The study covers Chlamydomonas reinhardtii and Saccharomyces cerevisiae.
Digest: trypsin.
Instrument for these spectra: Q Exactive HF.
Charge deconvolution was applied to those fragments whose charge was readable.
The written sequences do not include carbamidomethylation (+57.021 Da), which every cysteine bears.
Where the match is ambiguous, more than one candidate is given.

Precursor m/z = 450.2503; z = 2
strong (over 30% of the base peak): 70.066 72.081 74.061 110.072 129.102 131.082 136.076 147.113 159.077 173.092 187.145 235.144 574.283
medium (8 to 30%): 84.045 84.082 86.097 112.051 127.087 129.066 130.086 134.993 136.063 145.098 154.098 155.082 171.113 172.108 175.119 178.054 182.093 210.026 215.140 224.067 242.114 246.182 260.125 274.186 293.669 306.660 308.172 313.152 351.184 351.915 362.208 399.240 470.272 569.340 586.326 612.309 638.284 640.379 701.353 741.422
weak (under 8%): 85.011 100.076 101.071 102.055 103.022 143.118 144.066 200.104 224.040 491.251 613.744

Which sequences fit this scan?
SATAVAH[Oxidation]VK
Reliability: 90%
Close rivals: none in contention

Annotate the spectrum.
imm(V) 72.081, imm(T) 74.061, imm(K-NH3) 84.082, imm(H) 110.072, y1-H2O 129.102, y1-NH3 130.086, a2 131.082, y1 147.113, b2 159.077, b3-H2O 242.114, y2 246.182, b3 260.125, b4-H2O 313.152, y7-H2O²⁺ 362.208, y3 399.240, y4 470.272, y5 569.340, y6 640.379, y7 741.422

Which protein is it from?
Small ribosomal subunit protein uS9A (RPS16A, P0CX51, Saccharomyces cerevisiae), residues 15 to 23.